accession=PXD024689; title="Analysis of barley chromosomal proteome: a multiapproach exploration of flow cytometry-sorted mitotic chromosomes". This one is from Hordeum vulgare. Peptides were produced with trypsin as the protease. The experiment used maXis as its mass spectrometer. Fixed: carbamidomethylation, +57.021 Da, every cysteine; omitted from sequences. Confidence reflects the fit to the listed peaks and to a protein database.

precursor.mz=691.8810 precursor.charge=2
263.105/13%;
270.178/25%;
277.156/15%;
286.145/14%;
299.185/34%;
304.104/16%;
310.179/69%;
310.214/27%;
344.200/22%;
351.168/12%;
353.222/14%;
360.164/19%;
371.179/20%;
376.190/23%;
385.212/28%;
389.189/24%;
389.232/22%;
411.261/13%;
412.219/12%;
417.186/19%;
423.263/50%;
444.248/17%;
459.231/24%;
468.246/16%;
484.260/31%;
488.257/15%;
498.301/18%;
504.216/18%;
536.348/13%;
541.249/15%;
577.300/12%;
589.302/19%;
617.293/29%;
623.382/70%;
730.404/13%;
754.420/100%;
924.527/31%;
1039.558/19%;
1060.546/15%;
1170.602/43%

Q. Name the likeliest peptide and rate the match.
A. VLMDGLMSLIYK [almost certain, 99%]

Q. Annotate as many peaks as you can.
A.
  277.156 internal IY
  310.179 y2
  344.200 b3
  360.164 internal LMD
  389.189 internal GLMS
  417.186 internal LMDG
  423.263 y3
  459.231 b4
  536.348 y4
  623.382 y5
  754.420 y6
  924.527 y8
  1039.558 y9
  1170.602 y10

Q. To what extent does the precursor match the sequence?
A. We calculate m/z 691.8747, so the error is +9.0 ppm.